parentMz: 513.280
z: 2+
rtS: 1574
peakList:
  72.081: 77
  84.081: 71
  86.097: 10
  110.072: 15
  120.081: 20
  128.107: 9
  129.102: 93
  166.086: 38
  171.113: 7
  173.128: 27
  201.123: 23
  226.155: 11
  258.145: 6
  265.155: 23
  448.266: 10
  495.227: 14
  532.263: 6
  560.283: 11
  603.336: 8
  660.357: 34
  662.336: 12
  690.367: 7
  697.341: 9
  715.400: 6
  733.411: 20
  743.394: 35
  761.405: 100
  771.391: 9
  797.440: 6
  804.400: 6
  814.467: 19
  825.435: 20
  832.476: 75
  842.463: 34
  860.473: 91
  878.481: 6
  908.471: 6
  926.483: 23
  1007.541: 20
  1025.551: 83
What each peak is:
761.405 → b7
860.473 → b8
1025.551 → parent
72.081 → V immonium
832.476 → a8
84.081 → K-NH3 immonium
166.086 → y1
743.394 → b7-H2O
842.463 → b8-H2O
173.128 → a2
926.483 → y8
201.123 → b2
265.155 → y2
825.435 → y7
733.411 → a7
120.081 → F immonium
110.072 → H immonium
560.283 → y5
448.266 → b4-H2O
697.341 → y6
603.336 → b5
690.367 → b6
171.113 → int(AV)
908.471 → y8-H2O
258.145 → int(SAV)
Match: VTKHHSAVF
Probability: 99%
Monoisotopic mass: 1024.5454 Da; Bond coverage: 8 of 8; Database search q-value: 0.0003; Source protein: DNA dC->dU-editing enzyme APOBEC-3D (APOBEC3D, Q96AK3); Protein positions: 237-245; Organism: Homo sapiens; Precursor neutral mass: 1024.545 Da

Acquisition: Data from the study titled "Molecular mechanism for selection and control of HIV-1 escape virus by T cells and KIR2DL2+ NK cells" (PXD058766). The study covers Homo sapiens and Human immunodeficiency virus 1. Sample details: strain: CD4.221-C*12:02; material: B lymphoblastoid cells; treatment: HIV-1 NL4-3 PolV472A infection; genotype: virus Pol V472A mutant; time: 3 days post infection; extract: HLA class I peptides (W6/32 immunoprecipitation); fraction: even fraction pool. The peptides were analyzed without enzymatic digestion. MS instrument: Q Exactive HF.